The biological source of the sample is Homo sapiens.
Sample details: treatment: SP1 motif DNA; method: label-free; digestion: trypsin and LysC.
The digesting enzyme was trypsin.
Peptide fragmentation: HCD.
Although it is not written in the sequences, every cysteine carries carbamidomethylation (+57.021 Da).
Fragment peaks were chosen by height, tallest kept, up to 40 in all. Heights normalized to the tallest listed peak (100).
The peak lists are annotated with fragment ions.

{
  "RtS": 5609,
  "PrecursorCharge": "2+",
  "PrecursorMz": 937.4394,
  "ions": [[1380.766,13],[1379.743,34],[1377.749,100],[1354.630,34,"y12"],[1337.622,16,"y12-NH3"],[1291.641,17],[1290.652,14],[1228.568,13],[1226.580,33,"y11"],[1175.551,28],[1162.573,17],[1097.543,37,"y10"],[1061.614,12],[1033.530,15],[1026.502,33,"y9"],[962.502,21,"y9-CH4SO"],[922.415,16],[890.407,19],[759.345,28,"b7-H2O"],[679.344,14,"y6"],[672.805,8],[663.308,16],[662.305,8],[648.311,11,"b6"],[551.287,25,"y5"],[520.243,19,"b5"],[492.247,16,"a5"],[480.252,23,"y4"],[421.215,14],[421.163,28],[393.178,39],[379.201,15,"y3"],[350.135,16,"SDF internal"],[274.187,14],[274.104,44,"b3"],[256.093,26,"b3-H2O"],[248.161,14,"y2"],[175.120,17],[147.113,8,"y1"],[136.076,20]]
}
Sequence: ASDFVQEASM[+15.9949]LQATMTK
Conf.: 0.99
Mods: oxidation on M10 | Share of listed intensity explained: 48% | Bonds covered: 11 of 16 | Source protein: Nucleolar pre-ribosomal-associated protein 1 (URB1, O60287) | Residues: 718-734 | Precursor neutral mass: 1872.864 Da | Order taken from the database: A1-D3, F4-V5, S9-L11